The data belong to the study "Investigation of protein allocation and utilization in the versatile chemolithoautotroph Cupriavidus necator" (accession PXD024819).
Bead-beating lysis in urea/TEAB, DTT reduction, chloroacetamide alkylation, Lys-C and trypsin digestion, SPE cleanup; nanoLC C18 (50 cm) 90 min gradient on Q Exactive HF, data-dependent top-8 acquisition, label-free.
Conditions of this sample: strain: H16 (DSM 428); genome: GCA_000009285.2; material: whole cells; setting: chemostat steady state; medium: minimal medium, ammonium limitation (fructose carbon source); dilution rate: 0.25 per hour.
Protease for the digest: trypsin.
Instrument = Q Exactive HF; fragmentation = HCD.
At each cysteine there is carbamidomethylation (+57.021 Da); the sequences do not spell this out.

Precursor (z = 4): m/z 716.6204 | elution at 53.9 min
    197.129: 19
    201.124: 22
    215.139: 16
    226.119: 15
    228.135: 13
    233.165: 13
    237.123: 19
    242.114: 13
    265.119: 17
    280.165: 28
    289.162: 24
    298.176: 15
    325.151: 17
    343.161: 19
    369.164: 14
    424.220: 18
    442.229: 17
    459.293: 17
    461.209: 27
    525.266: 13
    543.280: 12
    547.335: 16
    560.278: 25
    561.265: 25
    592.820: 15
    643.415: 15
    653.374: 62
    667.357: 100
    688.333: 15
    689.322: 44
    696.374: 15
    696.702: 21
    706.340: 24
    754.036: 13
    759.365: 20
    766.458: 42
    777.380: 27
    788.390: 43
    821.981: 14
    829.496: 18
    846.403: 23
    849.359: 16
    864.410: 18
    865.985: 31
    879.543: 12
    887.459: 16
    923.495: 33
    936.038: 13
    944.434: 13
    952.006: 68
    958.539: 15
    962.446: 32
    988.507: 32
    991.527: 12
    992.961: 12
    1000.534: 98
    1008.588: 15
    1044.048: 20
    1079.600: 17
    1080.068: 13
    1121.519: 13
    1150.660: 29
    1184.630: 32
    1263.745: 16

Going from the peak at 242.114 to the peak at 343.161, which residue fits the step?
gap=101.047; residue=threonine (T); residue mass=101.048

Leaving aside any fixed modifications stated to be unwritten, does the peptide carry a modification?
Yes, this peptide carries deamidation on N12.

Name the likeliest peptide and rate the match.
SPGTVTYASPGN[+0.9840]GTTAHLAAEIIGHAAGIK (0.98)

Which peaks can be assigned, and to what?
201.12: internal TV
237.12: internal TY-CO
242.11: b3
265.12: internal TY
325.15: b4-H2O
343.16: b4
424.22: b5-H2O
442.23: b5
459.29: y5
525.27: b6-H2O
543.28: b6
653.37: y7
667.36: y21 3+
688.33: b7-H2O
696.37: y22 3+
696.70: y22 3+ iso1
706.34: b7
759.37: b8-H2O
766.46: y8
777.38: b8
846.40: b9-H2O
864.41: b9
865.99: y18 2+
879.54: y9
923.50: y19 2+
952.01: y20 2+
991.53: y21-H2O 2+
992.96: b21 2+
1000.53: y21 2+
1008.59: y10
1044.05: y22 2+
1150.66: y12
1263.75: y13

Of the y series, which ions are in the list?
y5, y7, y8, y9, y10, y12, y13, y18, y19, y20, y21 and y22.

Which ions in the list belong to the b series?
b3, b4, b5, b6, b7, b8, b9 and b21.

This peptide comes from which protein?
Probable extra-cytoplasmic solute receptor (H16_B2439, Q0JYF3), residues 151 to 180.